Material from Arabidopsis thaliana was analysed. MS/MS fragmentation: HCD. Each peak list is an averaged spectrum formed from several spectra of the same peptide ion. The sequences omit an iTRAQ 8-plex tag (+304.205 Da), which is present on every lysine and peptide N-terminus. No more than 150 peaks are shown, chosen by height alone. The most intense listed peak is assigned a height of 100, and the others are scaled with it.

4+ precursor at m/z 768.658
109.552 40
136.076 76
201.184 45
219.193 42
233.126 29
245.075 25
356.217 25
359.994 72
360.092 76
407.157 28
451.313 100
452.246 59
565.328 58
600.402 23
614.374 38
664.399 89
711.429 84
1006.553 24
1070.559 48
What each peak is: 451.313 is y1, 664.399 is b3, 711.429 is y3, 136.076 is imm Y, 452.246 is b1, 565.328 is b2, 1070.559 is b6, 614.374 is y2, 407.157 is int YQD, 356.217 is y3(2+), 245.075 is int DE, 1006.553 is b6-CH4SO, 600.402 is b3-CH4SO
Candidate peptides: {"M[+15.9949]LVYQDLLTGDELLSDSFPYK": "probable"}
Modified residues: oxidation on M1
Chemical formula: C126[13C]14H219N29[15N]2O43S
Calculated mass: 3070.6034 Da
Share of listed intensity explained: 69%